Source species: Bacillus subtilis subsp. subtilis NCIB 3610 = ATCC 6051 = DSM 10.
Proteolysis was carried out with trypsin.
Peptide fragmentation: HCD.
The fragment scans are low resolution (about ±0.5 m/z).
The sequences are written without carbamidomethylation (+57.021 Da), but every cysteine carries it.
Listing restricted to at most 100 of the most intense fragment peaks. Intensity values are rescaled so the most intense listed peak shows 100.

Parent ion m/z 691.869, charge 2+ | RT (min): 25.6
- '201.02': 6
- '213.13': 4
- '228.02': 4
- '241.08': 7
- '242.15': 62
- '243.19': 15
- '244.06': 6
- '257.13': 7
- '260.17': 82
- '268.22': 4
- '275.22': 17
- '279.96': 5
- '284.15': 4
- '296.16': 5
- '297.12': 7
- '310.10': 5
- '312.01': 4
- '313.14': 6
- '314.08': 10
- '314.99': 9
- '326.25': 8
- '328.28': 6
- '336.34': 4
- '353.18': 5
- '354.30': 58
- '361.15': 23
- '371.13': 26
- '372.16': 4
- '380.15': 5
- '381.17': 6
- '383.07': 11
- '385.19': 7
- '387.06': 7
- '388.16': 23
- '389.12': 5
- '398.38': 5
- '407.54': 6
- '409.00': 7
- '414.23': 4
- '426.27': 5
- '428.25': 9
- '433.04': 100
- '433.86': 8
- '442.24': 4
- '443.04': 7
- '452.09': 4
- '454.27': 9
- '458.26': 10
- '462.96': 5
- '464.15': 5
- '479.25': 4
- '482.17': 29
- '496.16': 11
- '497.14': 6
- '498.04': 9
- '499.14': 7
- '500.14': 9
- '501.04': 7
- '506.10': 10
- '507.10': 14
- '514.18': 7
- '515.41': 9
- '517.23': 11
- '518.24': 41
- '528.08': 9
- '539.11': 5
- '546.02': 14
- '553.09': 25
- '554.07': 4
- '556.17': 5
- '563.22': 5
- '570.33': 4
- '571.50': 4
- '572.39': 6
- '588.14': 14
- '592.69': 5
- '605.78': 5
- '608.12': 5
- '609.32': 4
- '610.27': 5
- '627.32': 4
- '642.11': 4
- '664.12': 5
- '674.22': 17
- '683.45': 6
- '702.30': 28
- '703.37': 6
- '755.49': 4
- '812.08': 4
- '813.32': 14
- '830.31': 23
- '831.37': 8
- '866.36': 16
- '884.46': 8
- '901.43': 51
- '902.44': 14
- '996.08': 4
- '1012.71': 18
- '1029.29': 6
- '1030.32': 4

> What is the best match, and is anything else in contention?
[-17.0265]-QELQAQNAELKK
Certainty: 99%

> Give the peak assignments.
241.08  b2
257.13  y2-H2O
275.22  y2
371.13  y3-NH3
372.16  y3-NH3 13C
388.16  y3
389.12  y3 13C
482.17  b4
500.14  y4-NH3
515.41  y9^2
517.23  y4
553.09  b5
554.07  b5 13C
588.14  y5
702.30  y6
703.37  y6 13C
813.32  y7-NH3
830.31  y7
831.37  y7 13C
866.36  b8
901.43  y8
902.44  y8 13C

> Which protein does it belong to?
Uncharacterized protein YhcI (yhcI, P54593), residues 50 to 61.